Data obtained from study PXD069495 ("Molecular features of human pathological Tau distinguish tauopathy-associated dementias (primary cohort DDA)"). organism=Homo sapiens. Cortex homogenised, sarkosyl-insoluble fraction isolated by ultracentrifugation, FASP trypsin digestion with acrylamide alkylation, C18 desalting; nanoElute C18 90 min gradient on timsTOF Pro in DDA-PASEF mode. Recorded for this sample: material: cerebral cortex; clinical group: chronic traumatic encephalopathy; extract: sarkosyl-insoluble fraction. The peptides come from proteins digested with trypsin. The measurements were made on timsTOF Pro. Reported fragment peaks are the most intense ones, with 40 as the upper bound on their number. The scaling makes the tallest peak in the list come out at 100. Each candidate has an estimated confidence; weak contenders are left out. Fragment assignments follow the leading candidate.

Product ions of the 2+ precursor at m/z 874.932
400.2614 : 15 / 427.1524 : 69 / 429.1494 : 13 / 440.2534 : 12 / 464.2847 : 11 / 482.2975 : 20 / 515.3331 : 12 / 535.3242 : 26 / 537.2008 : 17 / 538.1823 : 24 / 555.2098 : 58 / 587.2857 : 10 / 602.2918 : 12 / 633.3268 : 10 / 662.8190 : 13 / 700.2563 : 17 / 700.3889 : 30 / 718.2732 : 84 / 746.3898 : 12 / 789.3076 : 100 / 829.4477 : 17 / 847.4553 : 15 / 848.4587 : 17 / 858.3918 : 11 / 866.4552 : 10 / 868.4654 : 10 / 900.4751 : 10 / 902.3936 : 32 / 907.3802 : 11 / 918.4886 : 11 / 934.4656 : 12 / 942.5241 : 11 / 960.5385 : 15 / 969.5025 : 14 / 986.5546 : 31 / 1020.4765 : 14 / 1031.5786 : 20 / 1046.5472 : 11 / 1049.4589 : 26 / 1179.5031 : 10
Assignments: no ion series assigned
Proposed peptide: no confident match
Neutral mass: 1747.849 Da